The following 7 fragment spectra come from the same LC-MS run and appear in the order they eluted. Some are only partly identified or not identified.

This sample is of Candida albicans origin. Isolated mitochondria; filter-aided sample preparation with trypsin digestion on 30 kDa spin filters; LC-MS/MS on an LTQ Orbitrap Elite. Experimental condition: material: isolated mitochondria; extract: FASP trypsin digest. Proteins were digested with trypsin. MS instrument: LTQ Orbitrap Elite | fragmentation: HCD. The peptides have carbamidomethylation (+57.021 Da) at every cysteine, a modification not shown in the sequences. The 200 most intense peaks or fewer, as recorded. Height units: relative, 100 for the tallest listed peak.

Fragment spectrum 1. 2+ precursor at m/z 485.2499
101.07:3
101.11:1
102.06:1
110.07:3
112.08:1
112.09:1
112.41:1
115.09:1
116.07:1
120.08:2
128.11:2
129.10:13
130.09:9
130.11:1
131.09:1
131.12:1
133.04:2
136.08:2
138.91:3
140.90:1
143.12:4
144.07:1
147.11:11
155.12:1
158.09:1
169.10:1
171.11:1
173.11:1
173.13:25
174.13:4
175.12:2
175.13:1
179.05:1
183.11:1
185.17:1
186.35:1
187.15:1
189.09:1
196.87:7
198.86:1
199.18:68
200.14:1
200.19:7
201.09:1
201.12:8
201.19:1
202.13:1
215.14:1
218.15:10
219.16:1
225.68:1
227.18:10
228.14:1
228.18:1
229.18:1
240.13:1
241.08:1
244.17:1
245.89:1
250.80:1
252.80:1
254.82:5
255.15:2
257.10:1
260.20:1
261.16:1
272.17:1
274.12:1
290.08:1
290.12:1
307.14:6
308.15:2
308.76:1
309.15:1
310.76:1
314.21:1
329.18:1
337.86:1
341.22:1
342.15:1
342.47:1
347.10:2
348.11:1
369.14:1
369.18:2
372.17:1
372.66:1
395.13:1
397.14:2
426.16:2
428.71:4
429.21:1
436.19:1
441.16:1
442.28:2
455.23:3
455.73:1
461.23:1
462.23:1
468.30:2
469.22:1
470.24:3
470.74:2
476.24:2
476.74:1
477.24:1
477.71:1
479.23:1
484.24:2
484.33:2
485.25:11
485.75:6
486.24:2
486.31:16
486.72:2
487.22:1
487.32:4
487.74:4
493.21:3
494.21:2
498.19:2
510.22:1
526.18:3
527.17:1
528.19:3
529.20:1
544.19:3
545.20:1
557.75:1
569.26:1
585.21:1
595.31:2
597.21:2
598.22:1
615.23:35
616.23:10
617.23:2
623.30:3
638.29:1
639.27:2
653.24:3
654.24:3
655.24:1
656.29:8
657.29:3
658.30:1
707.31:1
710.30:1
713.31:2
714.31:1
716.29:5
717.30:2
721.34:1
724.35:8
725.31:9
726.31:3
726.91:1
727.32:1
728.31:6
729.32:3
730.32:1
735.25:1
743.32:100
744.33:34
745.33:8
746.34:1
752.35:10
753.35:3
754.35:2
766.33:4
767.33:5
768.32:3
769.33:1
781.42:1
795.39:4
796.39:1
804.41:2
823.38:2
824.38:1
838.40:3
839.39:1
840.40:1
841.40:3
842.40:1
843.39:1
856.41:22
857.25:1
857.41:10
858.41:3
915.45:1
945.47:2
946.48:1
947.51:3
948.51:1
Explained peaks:
- 743.32: y7
- 199.18: a2
- 744.33: y7+i
- 856.41: y8
- 129.10: y1-H2O
- 485.25: prec^2
- 147.11: y1
- 227.18: b2
- 857.41: y8+i
- 752.35: b7
- 218.15: y2
- 130.09: y1-NH3
- 725.31: y7-H2O
- 745.33: y7+2i
- 724.35: a7
- 201.12: y2-NH3
- 656.29: y6
- 200.19: a2+i
- 485.75: prec^2+i
- 428.71: y8^2
- 795.39: a8
- 657.29: y6+i
- 838.40: y8-H2O
- 753.35: b7+i
- 858.41: y8+2i
- 476.24: prec-H2O^2
- 369.18: y3
- 639.27: y6-NH3
- 823.38: b8
- 754.35: b7+2i
- 102.06: imm E
- 569.26: y5
- 130.11: y1-H2O+i
- 746.34: y7+3i
- 824.38: b8+i
- 314.21: b3
- 796.39: a8+i
- 202.13: y2-NH3+i
- 200.14: y2-H2O
- 658.30: y6+2i
- 429.21: y8^2+i
- 476.74: prec-NH3^2
- 372.17: y7^2
- 228.18: b2+i
- 219.16: y2+i
- 101.11: imm K
- 372.66: y7^2+i
- 201.09: internal-AE
- 201.19: a2+2i
- 477.24: prec-NH3^2+i
- 131.09: y1-NH3+i
First choice: LISSAEEAK, carrying a sodium ion in place of a proton (+21.982 Da) at an undetermined site
Probability correct: 90%
Other contenders: none
Protein's organism: Candida albicans
Measured neutral mass: 968.485 Da

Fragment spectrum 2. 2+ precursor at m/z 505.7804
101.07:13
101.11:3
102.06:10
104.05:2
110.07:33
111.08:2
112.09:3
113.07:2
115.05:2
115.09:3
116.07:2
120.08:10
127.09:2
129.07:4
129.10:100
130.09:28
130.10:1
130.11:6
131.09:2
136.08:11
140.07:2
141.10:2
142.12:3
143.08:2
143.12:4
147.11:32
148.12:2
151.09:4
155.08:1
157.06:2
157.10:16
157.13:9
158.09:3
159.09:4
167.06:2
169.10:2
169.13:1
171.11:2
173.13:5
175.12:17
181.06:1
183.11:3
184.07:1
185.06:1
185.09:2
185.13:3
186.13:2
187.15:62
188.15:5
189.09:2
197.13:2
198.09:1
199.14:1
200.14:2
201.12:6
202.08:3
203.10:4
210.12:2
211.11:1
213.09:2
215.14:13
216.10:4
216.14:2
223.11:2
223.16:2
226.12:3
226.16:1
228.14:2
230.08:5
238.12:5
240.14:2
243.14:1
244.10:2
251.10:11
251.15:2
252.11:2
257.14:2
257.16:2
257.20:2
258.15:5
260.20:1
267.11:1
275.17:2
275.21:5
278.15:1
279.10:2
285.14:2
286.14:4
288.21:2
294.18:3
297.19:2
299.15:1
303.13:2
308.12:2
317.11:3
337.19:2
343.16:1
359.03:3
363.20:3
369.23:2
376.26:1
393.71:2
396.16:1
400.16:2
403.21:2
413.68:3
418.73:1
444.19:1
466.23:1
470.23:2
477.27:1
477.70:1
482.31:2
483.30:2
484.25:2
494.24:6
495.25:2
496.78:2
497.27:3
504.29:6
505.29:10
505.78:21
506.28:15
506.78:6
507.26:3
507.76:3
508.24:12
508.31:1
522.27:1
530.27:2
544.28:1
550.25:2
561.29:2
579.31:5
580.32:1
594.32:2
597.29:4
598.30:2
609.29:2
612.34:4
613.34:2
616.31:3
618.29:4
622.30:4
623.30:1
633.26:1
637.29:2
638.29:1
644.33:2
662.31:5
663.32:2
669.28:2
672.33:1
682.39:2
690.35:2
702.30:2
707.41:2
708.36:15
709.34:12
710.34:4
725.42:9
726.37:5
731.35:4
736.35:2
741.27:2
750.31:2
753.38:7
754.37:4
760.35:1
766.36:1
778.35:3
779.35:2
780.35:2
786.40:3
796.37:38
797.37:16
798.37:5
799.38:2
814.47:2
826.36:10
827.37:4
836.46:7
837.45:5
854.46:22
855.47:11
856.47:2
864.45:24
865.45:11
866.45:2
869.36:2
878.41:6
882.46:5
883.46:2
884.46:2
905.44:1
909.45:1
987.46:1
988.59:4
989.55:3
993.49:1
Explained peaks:
- 129.10: a2
- 147.11: y1
- 130.09: y1-NH3
- 864.45: b8
- 854.46: y7
- 505.78: prec^2
- 157.10: b2
- 708.36: a7
- 506.28: prec^2+i
- 865.45: b8+i
- 855.47: y7+i
- 102.06: imm E
- 725.42: y6
- 836.46: y7-H2O
- 506.78: prec^2+2i
- 130.11: a2+i
- 275.21: y2
- 258.15: a3
- 286.14: b3
- 612.34: y5
- 101.11: imm K
- 497.27: prec-NH3^2
- 866.45: b8+2i
- 613.34: y5+i
- 707.41: y6-H2O
- 637.29: b6
- 609.29: a6
- 496.78: prec-H2O^2
- 856.47: y7+2i
- 594.32: y5-H2O
- 131.09: y1-NH3+i
- 736.35: b7
- 148.12: y1+i
- 550.25: b5
- 257.20: y2-H2O
- 638.29: b6+i
- 477.27: y8^2
- 466.23: internal-E(+21.98)SVK
- 418.73: y7-H2O^2
First choice: GVEIESVKK + a sodium ion in place of a proton (+21.982 Da) (site open)
Probability correct: 90%
Other contenders: none
Protein's organism: Candida albicans
Measured neutral mass: 1009.546 Da

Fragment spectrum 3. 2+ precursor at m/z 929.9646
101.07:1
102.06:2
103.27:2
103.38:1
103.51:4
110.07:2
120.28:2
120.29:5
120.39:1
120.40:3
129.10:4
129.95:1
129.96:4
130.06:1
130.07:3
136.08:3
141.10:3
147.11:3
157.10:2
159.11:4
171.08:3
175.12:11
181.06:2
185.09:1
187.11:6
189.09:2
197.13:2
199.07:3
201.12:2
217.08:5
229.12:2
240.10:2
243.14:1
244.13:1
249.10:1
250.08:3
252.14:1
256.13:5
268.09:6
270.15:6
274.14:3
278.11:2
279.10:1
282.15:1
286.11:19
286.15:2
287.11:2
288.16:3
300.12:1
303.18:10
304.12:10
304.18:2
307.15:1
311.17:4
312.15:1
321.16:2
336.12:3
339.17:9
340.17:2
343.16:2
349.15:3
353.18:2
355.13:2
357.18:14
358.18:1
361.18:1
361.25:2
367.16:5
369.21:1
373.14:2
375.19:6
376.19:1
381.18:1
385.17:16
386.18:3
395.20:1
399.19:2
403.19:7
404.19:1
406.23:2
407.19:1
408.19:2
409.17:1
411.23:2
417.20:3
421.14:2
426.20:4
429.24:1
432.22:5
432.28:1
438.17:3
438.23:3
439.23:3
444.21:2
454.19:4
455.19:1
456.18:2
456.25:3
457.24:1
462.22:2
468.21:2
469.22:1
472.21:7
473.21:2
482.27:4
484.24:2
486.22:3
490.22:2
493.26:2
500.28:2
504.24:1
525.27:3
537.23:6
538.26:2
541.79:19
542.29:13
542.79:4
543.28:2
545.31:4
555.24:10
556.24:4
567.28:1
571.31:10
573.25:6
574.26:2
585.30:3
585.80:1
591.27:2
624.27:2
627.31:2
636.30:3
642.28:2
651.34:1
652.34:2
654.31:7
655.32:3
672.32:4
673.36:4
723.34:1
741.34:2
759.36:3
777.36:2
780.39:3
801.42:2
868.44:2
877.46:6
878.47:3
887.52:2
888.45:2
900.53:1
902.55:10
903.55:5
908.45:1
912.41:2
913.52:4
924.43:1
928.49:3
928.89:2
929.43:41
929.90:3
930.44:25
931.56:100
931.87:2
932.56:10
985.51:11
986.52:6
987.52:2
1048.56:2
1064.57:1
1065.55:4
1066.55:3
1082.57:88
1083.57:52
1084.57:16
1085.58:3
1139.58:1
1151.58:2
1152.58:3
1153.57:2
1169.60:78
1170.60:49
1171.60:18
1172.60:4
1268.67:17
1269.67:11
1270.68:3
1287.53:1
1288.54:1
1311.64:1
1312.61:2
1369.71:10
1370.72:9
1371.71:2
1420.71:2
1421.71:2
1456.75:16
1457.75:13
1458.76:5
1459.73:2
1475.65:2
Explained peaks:
- 1082.57: y9
- 1169.60: y10
- 1083.57: y9+i
- 1170.60: y10+i
- 541.79: y9^2
- 286.11: b3-H2O
- 1171.60: y10+2i
- 1268.67: y11
- 1084.57: y9+2i
- 385.17: b4-H2O
- 1456.75: y13
- 1457.75: y13+i
- 542.29: y9^2+i
- 985.51: y8
- 1269.67: y11+i
- 175.12: y1
- 303.18: y2
- 1369.71: y12
- 304.12: b3
- 1370.72: y12+i
- 472.21: b5-H2O
- 403.19: b4
- 573.25: b6-H2O
- 270.15: internal-VST-H2O
- 375.19: a4
- 986.52: y8+i
- 187.11: internal-SV
- 432.22: y3
- 256.13: internal-SSV-H2O
- 217.08: b2
- 1458.76: y13+2i
- 672.32: b7-H2O
- 159.11: internal-SV-CO
- 542.79: y9^2+2i
- 1172.60: y10+3i
- 673.36: y5
- 545.31: y4
- 1152.58: y10-NH3
- 1085.58: y9+3i
- 1270.68: y11+2i
- 386.18: b4-H2O+i
- 288.16: internal-VST
- 274.14: internal-SSV
- 585.30: y10^2
- 759.36: b8-H2O
- 199.07: b2-H2O
- 777.36: b8
- 189.09: a2
- 287.11: b3-H2O+i
- 888.45: y7
- 987.52: y8+2i
- 157.10: internal-SP-CO
- 574.26: b6-H2O+i
- 462.22: a5
- 490.22: b5
- 201.12: internal-TV
- 1153.57: y10-NH3+i
- 102.06: a1
- 538.26: internal-PPSQQ
- 304.18: y2+i
- 286.15: y2-NH3
- 473.21: b5-H2O+i
- 591.27: b6
- 801.42: y6
- 493.26: y8^2
- 1151.58: y10-H2O
- 101.07: imm Q
- 404.19: b4+i
- 585.80: y10^2+i
- 376.19: a4+i
- 243.14: internal-IE
- 185.09: internal-SP
- 361.18: internal-SSVS
- 282.15: internal-SPP
First choice: ESSVSTVSPPSQQIEQR
Probability correct: 75%
Other contenders: something unlisted (25%)
Measured neutral mass: 1857.915 Da

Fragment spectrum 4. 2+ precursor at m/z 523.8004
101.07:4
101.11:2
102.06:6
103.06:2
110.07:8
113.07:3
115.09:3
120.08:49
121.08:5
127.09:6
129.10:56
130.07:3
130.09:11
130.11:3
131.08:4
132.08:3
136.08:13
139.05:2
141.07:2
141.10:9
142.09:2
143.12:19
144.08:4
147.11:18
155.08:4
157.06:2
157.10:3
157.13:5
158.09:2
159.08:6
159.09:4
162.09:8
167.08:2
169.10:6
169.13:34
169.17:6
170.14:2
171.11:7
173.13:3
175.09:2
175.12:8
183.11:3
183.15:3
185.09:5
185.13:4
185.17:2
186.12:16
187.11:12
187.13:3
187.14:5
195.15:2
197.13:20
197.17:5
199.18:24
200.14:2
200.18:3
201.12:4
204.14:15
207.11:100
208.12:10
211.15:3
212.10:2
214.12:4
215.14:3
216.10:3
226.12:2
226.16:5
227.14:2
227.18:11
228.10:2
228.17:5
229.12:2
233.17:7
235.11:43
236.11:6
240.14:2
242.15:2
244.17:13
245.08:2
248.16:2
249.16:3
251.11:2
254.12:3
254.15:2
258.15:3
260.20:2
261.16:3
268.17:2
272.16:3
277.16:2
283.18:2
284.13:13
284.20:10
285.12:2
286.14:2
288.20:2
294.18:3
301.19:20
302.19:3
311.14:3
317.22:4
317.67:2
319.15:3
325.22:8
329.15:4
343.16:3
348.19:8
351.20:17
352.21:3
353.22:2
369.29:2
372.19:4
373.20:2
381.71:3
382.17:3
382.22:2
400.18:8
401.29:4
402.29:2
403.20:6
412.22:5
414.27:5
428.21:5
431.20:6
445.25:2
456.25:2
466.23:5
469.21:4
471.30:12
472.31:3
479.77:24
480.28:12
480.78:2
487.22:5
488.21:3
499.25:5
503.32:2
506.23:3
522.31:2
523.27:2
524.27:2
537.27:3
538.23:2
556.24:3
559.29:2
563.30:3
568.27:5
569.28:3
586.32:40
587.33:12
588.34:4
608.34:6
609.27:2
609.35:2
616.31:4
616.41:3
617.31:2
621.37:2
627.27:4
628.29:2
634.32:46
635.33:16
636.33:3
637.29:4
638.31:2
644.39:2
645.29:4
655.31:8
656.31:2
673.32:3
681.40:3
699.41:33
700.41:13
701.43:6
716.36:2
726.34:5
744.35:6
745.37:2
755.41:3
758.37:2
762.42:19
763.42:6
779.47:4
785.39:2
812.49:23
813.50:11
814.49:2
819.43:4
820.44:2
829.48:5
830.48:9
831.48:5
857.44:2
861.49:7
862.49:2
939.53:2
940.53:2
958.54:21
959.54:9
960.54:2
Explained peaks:
- 207.11: a2
- 129.10: y1-H2O
- 120.08: imm F
- 235.11: b2
- 586.32: y6
- 699.41: y7
- 812.49: y8
- 301.19: y3
- 147.11: y1
- 244.17: y2
- 700.41: y7+i
- 587.33: y6+i
- 471.30: y5
- 813.50: y8+i
- 130.09: y1-NH3
- 208.12: a2+i
- 348.19: b3
- 236.11: b2+i
- 226.16: y2-H2O
- 121.08: imm F+i
- 414.27: y4
- 302.19: y3+i
- 130.11: y1-H2O+i
- 343.16: internal-N(+0.98)GLG
- 472.31: y5+i
- 268.17: internal-LGP
- 283.18: y3-H2O
- 286.14: internal-LN(+0.98)G
- 227.14: y2-NH3
- 101.11: imm K
First choice: SFLLN(+0.98)GLGPK
Probability correct: 99%
Other contenders: none
Modifications: deamidation on N5
Bond coverage: 8 of 9
Protein's organism: Candida albicans
Measured neutral mass: 1045.586 Da

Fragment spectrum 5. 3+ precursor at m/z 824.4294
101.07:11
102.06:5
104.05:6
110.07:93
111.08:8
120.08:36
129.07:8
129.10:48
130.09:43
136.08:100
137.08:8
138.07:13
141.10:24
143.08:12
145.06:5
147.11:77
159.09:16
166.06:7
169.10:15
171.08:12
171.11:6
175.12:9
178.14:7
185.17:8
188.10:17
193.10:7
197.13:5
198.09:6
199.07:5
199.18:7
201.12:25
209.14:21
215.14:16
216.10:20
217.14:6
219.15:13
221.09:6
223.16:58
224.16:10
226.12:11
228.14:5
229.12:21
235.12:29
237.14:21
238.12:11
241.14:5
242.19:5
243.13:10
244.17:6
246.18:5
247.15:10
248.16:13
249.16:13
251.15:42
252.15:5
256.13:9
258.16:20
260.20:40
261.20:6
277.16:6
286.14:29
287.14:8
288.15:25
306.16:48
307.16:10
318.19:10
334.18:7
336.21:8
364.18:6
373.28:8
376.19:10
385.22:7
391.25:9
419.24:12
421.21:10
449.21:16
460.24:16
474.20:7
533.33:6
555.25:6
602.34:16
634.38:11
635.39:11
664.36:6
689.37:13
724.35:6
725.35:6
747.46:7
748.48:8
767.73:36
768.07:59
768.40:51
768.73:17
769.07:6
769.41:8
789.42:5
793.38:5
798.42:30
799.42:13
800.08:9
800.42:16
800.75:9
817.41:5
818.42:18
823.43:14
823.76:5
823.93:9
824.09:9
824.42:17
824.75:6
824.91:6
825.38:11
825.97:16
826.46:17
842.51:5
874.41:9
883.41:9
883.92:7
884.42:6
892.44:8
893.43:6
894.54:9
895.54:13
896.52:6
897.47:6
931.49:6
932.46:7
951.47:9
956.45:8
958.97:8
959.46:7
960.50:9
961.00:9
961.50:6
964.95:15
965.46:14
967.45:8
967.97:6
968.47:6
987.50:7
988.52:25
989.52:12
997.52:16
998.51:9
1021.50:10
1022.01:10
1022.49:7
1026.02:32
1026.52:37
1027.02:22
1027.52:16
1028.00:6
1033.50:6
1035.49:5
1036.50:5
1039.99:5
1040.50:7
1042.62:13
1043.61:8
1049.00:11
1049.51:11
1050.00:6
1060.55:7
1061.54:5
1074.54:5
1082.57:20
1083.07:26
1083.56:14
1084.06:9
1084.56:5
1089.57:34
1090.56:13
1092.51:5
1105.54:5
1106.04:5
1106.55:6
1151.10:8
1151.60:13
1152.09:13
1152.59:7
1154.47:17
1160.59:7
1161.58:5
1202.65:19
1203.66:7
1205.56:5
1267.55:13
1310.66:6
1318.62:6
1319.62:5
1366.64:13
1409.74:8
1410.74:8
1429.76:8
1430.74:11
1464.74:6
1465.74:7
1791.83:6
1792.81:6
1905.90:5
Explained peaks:
- 136.08: imm Y
- 110.07: imm H
- 147.11: y1
- 768.07: y19^3+i
- 768.40: y19^3+2i
- 129.10: y1-H2O
- 306.16: b3
- 130.09: y1-NH3
- 260.20: y2
- 1026.52: y17^2+i
- 767.73: y19^3
- 1026.02: y17^2
- 1083.07: y18^2+i
- 288.15: b3-H2O
- 141.10: a2
- 1027.02: y17^2+2i
- 1082.57: y18^2
- 768.73: y19^3+3i
- 1027.52: y17^2+3i
- 159.09: imm W
- 800.42: y20^3+i
- 169.10: b2
- 1083.56: y18^2+2i
- 689.37: y11^2
- 1151.60: y19^2+i
- 419.24: b4
- 1049.51: b18^2+i
- 1049.00: b18^2
- 307.16: b3+i
- 961.00: y16^2+i
- 960.50: y16^2
- 824.09: prec^3+i
- 800.08: y20^3
- 391.25: a4
- 800.75: y20^3+2i
- 1084.06: y18^2+3i
- 111.08: imm H+i
- 373.28: y3
- 1151.10: y19^2
- 137.08: imm Y+i
- 892.44: b8
- 1040.50: b18-H2O^2+i
- 474.20: internal-MENV
- 261.20: y2+i
- 961.50: y16^2+2i
- 1106.55: b19^2+2i
- 104.05: imm M
- 893.43: b8+i
- 1318.62: b12-NH3
- 789.42: y13^2
- 242.19: y2-H2O
- 1106.04: b19^2+i
- 102.06: imm E
- 793.38: b7
- 1074.54: b10-H2O
- 1039.99: b18-H2O^2
- 823.76: prec^3
- 1105.54: b19^2
- 1319.62: b12-NH3+i
First choice: APHIMENVLSWGDREPTYIIK via the M+2 peak
Probability correct: 99%
Other contenders: none
Modifications: none
Bond coverage: 11 of 20
Protein's organism: Candida albicans
Measured neutral mass: 2470.266 Da (M+2 peak)

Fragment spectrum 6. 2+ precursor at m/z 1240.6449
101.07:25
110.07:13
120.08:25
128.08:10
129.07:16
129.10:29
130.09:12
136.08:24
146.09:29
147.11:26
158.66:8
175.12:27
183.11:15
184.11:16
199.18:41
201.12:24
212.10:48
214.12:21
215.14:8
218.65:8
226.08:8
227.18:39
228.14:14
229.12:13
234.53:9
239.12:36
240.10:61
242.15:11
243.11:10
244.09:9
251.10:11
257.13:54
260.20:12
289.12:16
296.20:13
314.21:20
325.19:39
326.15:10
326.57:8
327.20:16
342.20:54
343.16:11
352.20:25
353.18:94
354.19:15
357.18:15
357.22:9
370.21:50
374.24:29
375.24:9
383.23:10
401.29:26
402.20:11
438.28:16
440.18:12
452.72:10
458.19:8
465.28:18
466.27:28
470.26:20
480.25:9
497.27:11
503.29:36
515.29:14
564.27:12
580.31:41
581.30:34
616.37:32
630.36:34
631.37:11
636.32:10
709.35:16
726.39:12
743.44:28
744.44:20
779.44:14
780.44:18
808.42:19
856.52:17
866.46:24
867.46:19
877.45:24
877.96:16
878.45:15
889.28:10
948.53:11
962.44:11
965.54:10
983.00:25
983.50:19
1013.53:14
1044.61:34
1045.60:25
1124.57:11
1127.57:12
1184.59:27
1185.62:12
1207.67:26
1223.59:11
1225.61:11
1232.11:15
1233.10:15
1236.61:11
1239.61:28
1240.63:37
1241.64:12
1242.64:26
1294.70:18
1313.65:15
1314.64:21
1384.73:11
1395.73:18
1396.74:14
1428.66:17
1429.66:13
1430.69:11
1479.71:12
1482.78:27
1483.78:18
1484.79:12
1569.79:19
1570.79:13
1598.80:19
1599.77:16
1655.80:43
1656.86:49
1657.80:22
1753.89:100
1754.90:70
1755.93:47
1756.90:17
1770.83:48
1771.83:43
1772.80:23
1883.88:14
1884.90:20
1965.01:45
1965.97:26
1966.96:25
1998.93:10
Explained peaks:
- 1753.89: y16
- 1754.90: y16+i
- 342.20: internal-DLI
- 1656.86: y15
- 1965.01: y18
- 199.18: a2
- 227.18: b2
- 1044.61: y9
- 630.36: y5
- 743.44: y6
- 1482.78: y13
- 175.12: y1
- 1207.67: y10
- 401.29: y3
- 983.00: y18^2
- 136.08: imm Y
- 877.45: y16^2
- 744.44: y6+i
- 314.21: b3
- 983.50: y18^2+i
- 1569.79: y14
- 1294.70: y11
- 1483.78: y13+i
- 1395.73: y12
- 856.52: y7
- 289.12: internal-SSN
- 709.35: b7-NH3
- 877.96: y16^2+i
- 878.45: y16^2+2i
- 1396.74: y12+i
- 515.29: b5
- 1570.79: y14+i
- 296.20: b3-H2O
- 1484.79: y13+2i
- 726.39: b7
- 402.20: internal-LSSN
- 631.37: y5+i
- 497.27: b5-H2O
- 343.16: internal-IND
- 383.23: b4-H2O
First choice: LLSSNPNPSSSTSYSTLINDLIR via the M+1 peak
Probability correct: 99%
Other contenders: none
Modifications: none
Bond coverage: 16 of 22
Protein's organism: Candida albicans
Measured neutral mass: 2479.275 Da (M+1 peak)

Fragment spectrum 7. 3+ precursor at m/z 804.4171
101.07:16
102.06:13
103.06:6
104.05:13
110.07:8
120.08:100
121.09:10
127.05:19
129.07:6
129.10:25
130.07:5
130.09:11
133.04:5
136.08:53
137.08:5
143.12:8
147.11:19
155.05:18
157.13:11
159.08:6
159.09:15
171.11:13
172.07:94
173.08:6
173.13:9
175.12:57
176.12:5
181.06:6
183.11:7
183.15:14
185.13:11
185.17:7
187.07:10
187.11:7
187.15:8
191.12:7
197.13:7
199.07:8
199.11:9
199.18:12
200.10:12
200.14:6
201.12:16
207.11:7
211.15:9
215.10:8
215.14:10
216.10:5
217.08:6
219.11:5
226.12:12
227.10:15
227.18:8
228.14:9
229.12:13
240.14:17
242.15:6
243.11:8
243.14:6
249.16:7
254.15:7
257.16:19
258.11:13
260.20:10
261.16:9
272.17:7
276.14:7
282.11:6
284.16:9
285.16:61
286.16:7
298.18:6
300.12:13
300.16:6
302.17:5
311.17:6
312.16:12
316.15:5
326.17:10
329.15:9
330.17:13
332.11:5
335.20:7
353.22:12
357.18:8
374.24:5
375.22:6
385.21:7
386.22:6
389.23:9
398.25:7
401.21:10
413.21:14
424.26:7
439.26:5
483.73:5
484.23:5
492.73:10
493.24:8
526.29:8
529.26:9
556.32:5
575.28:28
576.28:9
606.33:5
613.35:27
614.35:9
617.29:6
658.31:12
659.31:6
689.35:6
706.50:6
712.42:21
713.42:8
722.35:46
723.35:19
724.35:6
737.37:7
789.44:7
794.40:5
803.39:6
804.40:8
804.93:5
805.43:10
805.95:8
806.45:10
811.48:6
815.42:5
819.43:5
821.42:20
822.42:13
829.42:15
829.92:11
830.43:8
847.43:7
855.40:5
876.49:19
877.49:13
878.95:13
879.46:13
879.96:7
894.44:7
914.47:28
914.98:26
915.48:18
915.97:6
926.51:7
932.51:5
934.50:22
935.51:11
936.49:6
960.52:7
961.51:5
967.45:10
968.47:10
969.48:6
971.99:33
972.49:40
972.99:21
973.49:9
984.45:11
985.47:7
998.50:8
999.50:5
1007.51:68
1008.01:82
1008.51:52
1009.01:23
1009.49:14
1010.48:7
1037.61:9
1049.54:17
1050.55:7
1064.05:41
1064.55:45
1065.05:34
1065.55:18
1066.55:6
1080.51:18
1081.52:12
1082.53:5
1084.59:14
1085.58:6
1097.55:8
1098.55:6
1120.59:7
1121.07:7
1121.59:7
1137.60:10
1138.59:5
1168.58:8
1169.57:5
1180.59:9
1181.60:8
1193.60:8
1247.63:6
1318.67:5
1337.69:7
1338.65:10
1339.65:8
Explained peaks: none made
First choice: none found
Measured neutral mass: 2410.229 Da